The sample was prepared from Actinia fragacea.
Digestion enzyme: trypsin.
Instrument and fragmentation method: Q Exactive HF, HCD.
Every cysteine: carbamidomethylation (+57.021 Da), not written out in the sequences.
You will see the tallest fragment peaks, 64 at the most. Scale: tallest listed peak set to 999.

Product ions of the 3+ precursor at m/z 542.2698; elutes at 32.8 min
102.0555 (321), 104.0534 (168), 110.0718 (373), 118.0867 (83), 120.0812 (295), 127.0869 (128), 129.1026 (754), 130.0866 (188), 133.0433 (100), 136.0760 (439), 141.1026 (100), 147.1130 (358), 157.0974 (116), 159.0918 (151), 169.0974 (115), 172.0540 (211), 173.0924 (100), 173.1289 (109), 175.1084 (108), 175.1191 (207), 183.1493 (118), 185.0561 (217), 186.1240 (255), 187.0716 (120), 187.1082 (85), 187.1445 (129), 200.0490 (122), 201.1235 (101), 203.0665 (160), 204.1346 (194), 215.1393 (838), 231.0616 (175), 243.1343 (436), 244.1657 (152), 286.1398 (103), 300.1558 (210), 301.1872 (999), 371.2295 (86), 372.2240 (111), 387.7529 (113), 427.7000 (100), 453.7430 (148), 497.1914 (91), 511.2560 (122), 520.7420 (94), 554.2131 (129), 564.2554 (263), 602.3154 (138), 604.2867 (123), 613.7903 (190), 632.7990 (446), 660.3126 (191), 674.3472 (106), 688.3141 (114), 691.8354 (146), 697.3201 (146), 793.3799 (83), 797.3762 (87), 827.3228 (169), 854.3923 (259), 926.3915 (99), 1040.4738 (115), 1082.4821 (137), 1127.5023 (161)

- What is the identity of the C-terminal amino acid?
  K (lysine).

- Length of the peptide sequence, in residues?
  Length: 16 residues.

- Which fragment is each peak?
  147.1130: y1 +K; 204.1346: y2 +G; 301.1872: y3 +P; 372.2240: y4 +A; 660.3126: y7 +GCA; 797.3762: y8 +H; 854.3923: y9 +G; 427.7000: y9²⁺; 1040.4738: y10 +W; 520.7420: y10²⁺; 1127.5023: y11 +S; 564.2554: y11²⁺; 613.7903: y12²⁺ +V; 691.8354: y14²⁺ +GV; 243.1343: b2 +LE; 300.1558: b3 +G; 129.1026: y1-H2O; 130.0866: y1-NH3; 186.1240: y2-H2O; 187.1082: y2-NH3; 215.1393: a2; 141.1026: internal AP-CO; 157.0974: internal GV; 169.0974: internal AP; 187.0716: internal EG; 286.1398: internal EGV; 102.0555: immonium E; 110.0718: immonium H; 133.0433: immonium C(cam); 159.0918: immonium W

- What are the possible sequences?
  LEGVVSWGHGCAAPGK
Confidence in the match: high

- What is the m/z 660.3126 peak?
  That's y7 at m/z 660.3126, in other words the last 7 residues (GCAAPGK), charge 1+.

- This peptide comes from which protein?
  Uncharacterized protein LOC116301615 (LOC116301615, A0A6P8IID2, Actinia tenebrosa), residues 281 to 296.

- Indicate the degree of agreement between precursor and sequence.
  The deviation from the calculated m/z of 542.2682 is +3.0 ppm.

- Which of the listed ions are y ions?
  y1, y2, y3, y4, y7, y8, y9, y10, y11, y12 and y14.